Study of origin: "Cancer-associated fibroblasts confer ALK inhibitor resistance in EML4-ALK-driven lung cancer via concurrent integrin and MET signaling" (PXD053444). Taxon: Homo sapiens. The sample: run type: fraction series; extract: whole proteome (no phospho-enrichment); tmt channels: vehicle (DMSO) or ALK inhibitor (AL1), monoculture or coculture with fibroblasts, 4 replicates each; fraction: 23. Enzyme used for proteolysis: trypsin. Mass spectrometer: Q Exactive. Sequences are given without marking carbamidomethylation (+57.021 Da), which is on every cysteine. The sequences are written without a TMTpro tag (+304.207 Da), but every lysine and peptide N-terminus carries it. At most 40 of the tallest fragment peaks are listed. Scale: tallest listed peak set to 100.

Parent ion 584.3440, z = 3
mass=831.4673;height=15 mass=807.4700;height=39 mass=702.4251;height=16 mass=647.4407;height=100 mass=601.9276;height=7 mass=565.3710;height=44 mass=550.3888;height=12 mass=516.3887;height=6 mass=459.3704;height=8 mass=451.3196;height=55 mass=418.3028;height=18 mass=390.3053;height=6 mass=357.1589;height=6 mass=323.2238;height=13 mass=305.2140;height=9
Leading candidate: LFHELCPVK
Chance of being right: 99%
Modified residues: only the fixed ones
Formula: C69[13C]14H133N15[15N]4O19S
Calculated monoisotopic mass: 1750.0097 Da
Share of listed intensity explained: 90%
Precursor neutral mass: 1750.010 Da
Residues whose order the peaks leave open: none
Peak labels:
mass=831.4673;height=15[b4+] mass=807.4700;height=39[y4+] mass=702.4251;height=16[b3+] mass=647.4407;height=100[y3+] mass=601.9276;height=7[?] mass=565.3710;height=44[b2+] mass=550.3888;height=12[y2+] mass=516.3887;height=6[?] mass=459.3704;height=8[?] mass=451.3196;height=55[y1+] mass=418.3028;height=18[b1+] mass=390.3053;height=6[a1+] mass=357.1589;height=6[int CPV] mass=323.2238;height=13[?] mass=305.2140;height=9[whole tag]